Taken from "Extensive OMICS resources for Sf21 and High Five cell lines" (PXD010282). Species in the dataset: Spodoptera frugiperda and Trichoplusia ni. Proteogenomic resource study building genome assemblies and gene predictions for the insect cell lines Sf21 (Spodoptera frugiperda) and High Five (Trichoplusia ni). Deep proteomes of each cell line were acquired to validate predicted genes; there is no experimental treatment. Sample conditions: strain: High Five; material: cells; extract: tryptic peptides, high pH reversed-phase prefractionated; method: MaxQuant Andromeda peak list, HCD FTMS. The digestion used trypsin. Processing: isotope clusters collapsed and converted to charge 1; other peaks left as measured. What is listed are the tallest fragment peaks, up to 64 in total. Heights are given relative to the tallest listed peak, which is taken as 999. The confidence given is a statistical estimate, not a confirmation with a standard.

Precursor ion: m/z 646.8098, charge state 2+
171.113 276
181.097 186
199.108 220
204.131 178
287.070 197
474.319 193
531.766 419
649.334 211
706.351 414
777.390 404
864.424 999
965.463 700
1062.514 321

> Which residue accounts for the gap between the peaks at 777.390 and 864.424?
The separation is 87.034, consistent with serine (S) at residue mass 87.032.

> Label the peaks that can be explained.
y2 (204.131), y6 (649.334), y7 (706.351), y8 (777.390), y9 (864.424), y10 (965.463), y11 (1062.514), y11^2+ (531.766), int. TP-28 (171.113), int. TP-18 (181.097), int. TP (199.108)

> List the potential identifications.
1. ETPTSAGPNSFGK [99%]

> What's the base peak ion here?
The ion y9 gives the peak at m/z 864.424; it corresponds to the last 9 residues (SAGPNSFGK), charge 1+.